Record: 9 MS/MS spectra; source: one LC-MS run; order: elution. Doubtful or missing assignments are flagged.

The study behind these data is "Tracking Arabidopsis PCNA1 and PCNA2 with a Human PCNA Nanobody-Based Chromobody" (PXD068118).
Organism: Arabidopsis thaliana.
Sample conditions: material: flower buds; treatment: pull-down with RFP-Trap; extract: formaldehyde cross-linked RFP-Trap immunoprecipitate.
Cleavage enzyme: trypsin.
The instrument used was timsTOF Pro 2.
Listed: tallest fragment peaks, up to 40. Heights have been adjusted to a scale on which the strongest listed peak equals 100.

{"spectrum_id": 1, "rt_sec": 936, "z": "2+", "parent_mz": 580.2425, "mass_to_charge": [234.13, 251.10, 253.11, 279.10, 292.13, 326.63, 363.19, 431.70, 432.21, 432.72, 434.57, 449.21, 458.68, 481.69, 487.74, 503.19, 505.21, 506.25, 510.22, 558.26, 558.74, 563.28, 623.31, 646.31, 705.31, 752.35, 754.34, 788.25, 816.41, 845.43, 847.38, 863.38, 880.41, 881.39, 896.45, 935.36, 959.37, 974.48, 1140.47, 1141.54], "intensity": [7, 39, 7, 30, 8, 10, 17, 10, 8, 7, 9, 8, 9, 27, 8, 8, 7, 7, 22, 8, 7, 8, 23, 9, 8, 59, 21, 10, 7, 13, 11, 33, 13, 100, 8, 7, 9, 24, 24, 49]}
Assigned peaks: {"363.19": "y_3", "510.22": "y_4", "623.31": "y_5", "752.35": "y_6", "881.39": "y_7", "279.10": "b_2", "863.38": "y_7-H2O", "251.10": "a_2"}
Top hit: DYQ(+0.98)ELM(+15.99)N(+0.98)TK
Confidence: 95%
Other candidates: DYQELM(+15.99)N(+0.98)TK via the M+1 peak (5%)
The extra dalton could be deamidation or an isotope peak.
Molecular formula: C48H74N10O21S | From protein: Keratin, type II cytoskeletal 1 (KRT1, P04264)

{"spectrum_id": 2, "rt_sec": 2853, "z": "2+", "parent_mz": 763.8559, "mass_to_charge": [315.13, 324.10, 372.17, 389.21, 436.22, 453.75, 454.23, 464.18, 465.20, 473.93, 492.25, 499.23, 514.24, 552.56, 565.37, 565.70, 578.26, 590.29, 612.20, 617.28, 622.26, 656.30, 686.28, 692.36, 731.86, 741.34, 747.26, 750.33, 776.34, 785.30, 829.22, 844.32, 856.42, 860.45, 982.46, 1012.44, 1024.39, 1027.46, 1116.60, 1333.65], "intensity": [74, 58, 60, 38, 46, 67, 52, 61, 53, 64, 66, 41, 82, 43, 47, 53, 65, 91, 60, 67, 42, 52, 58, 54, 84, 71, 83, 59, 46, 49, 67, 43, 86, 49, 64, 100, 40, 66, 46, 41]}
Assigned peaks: {"389.21": "y_3", "324.10": "b_2", "622.26": "b_5", "750.33": "b_6", "372.17": "y_3-NH3", "731.86": "precursor-CH4SO++"}
Top hit: YC(+57.02)GQLQM(+15.99)IQEQI
Confidence: 45%
Other candidates: other (55%)

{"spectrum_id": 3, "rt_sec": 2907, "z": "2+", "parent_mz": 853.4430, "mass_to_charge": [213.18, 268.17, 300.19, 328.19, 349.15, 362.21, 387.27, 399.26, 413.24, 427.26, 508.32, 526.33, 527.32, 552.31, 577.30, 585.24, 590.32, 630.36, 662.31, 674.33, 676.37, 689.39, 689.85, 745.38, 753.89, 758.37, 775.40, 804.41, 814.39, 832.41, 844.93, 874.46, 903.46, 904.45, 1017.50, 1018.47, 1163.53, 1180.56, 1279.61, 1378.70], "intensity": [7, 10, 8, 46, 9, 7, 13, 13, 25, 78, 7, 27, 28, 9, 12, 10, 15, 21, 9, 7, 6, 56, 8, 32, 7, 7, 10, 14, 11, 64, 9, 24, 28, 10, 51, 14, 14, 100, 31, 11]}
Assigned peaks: {"387.27": "y_3", "630.36": "y_5", "745.38": "y_6", "832.41": "y_7", "903.46": "y_8", "1017.50": "y_9", "1180.56": "y_10", "1279.61": "y_11", "1378.70": "y_12", "689.85": "y_12++", "328.19": "b_3", "427.26": "b_4", "526.33": "b_5", "689.39": "b_6", "874.46": "b_8", "814.39": "y_7-H2O", "1163.53": "y_10-NH3", "508.32": "b_5-H2O", "300.19": "a_3", "399.26": "a_4", "844.93": "precursor-NH3++", "349.15": "internal YNA", "362.21": "internal VVY"}
Top hit: VLDVVYNASN(+0.98)NELVR
Confidence: 95%
Molecular formula: C74H120N20O26 | From protein: Small ribosomal subunit protein eS8z (RPS8A, Q93VG5)

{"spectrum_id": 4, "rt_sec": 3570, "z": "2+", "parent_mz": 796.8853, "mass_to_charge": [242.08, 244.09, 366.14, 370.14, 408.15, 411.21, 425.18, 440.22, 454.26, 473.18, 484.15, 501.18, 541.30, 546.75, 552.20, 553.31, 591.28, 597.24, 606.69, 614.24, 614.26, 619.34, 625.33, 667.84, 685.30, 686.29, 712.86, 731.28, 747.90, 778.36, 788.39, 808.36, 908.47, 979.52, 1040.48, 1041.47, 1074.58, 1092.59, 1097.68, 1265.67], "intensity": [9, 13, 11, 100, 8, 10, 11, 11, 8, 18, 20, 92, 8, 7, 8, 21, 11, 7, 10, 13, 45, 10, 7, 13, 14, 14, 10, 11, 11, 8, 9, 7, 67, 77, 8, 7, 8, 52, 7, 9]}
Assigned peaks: {"908.47": "y_7", "979.52": "y_8", "1092.59": "y_9", "242.08": "b_3", "370.14": "b_4", "501.18": "b_5", "614.26": "b_6", "685.30": "b_7", "1041.47": "b_10", "778.36": "y_6-NH3", "1074.58": "y_9-H2O", "667.84": "y_11-NH3++", "484.15": "b_5-NH3", "597.24": "b_6-NH3", "473.18": "a_5", "244.09": "internal NE"}
Top hit: SN(-17.03)GQMLAINEIYEK
Confidence: 20%
Other candidates: SNGQ(-17.03)MLAINEIYEK (20%); other (60%)
The doubt is over which residue is modified.

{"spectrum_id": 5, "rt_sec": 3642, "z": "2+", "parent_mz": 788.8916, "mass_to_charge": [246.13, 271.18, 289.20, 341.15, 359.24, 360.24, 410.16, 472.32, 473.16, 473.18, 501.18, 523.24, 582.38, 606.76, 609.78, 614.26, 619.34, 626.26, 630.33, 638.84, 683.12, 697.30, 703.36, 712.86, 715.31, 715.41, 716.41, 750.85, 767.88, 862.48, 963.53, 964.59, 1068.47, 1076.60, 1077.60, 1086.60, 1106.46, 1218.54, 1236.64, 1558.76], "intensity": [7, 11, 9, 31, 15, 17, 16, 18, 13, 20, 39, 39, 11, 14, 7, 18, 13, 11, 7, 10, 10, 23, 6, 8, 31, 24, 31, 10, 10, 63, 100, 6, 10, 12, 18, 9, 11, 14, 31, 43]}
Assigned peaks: {"359.24": "y_3", "472.32": "y_4", "715.41": "y_6", "862.48": "y_7", "963.53": "y_8", "1076.60": "y_9", "1236.64": "y_10", "341.15": "b_4", "501.18": "b_5", "614.26": "b_6", "715.31": "b_7", "1218.54": "b_11", "271.18": "y_2-NH3", "697.30": "b_7-H2O", "473.18": "a_5"}
Top hit: (+26.02)-AGGEC(+57.02)LTFDQLALR
Confidence: 85%
Other candidates: other (15%)

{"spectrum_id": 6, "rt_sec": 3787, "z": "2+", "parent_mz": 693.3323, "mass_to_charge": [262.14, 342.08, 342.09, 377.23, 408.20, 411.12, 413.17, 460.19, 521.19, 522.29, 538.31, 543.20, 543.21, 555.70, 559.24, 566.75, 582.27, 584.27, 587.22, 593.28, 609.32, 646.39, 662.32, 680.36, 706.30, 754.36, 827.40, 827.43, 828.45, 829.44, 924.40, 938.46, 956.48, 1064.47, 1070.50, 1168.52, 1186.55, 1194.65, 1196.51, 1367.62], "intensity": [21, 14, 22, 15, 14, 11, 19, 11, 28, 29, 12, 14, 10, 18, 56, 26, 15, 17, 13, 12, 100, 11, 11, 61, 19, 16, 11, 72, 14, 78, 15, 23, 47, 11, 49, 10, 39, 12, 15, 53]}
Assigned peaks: {"262.14": "y_2", "522.29": "y_4", "609.32": "y_5", "680.36": "y_6", "827.43": "y_7", "956.48": "y_8", "1070.50": "y_9", "593.28": "y_10++", "559.24": "b_5", "706.30": "b_6", "938.46": "y_8-H2O", "1168.52": "y_10-NH3", "584.27": "y_10-H2O++", "413.17": "b_4-NH3"}
Top hit: SLN(+0.98)NQ(+0.98)FASFIDK
Confidence: 85%
Other candidates: SLNN(+0.98)Q(+0.98)FASFIDK (5%)
The doubt is over which residue is modified.
Molecular formula: C62H92N14O22 | From protein: Keratin, type II cytoskeletal 1 (KRT1, P04264)

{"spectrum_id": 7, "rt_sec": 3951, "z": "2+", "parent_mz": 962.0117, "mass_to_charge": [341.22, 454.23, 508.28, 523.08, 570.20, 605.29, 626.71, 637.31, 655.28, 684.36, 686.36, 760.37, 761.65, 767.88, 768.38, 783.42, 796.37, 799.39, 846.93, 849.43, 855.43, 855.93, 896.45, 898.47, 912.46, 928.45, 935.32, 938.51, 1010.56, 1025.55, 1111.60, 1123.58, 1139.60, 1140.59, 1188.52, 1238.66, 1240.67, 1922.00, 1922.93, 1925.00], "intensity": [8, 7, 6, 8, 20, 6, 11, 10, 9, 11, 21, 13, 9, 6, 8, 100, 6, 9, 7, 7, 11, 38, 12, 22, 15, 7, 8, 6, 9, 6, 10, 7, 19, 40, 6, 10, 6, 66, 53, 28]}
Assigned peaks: {"686.36": "y_6", "783.42": "y_7", "1010.56": "y_9", "1238.66": "y_11", "855.43": "y_15++", "341.22": "b_3", "684.36": "b_6", "799.39": "b_7", "912.46": "b_8", "1025.55": "b_9", "1139.60": "b_10", "846.93": "y_15-NH3++", "1111.60": "a_10", "1922.00": "precursor", "508.28": "internal PPAEL", "637.31": "internal PPAELE", "855.93": "y_15++ isotope", "1140.59": "b_10 isotope"}
Top hit: VLQN(+0.98)DIDLLNPPAELEK via the M+1 peak
Confidence: 90%
Molecular formula: C85H140N20O30

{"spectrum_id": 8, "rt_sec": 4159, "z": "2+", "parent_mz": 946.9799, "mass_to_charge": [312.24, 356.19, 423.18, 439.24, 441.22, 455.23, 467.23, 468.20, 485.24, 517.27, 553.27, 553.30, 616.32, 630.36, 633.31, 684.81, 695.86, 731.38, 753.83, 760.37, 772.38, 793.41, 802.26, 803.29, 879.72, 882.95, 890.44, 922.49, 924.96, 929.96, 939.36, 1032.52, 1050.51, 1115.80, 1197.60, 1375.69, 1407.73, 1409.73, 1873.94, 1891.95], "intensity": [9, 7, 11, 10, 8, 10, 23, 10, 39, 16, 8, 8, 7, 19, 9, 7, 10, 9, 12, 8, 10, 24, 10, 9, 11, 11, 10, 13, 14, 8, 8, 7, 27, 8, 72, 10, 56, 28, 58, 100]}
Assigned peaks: {"517.27": "y_4", "630.36": "y_5", "793.41": "y_6", "1050.51": "y_8", "1197.60": "y_9", "1407.73": "y_11", "356.19": "b_3", "485.24": "b_4", "1375.69": "b_11", "1032.52": "y_8-H2O", "695.86": "y_11-NH3++", "760.37": "y_12-NH3++", "467.23": "b_4-H2O", "468.20": "b_4-NH3", "1891.95": "precursor"}
Top hit: QNLEPLFEQYIN(+0.98)NLR via the M+1 peak
Confidence: 90%
Molecular formula: C85H130N22O27

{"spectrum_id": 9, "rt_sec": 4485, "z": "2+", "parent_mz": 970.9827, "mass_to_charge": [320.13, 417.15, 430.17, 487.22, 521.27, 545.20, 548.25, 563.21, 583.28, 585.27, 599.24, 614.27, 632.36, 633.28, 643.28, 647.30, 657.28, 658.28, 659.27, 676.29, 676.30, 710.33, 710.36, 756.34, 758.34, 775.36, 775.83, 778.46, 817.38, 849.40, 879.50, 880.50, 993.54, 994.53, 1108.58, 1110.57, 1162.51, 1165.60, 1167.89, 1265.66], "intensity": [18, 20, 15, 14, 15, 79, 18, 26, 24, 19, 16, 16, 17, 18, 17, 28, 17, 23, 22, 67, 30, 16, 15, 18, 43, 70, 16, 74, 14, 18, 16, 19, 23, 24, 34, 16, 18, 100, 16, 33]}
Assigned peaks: {"778.46": "y_6", "879.50": "y_7", "994.53": "y_8", "1108.58": "y_9", "1165.60": "y_10", "563.21": "b_5", "676.29": "b_6", "775.36": "b_7", "1162.51": "b_11", "430.17": "b_4-H2O", "545.20": "b_5-H2O", "658.28": "b_6-H2O", "659.27": "b_6-NH3", "758.34": "b_7-NH3", "880.50": "y_7 isotope"}
Top hit: EGNFDLVGNN(+0.98)TPVFFIR via the M+1 peak
Confidence: 90%
Molecular formula: C89H130N22O27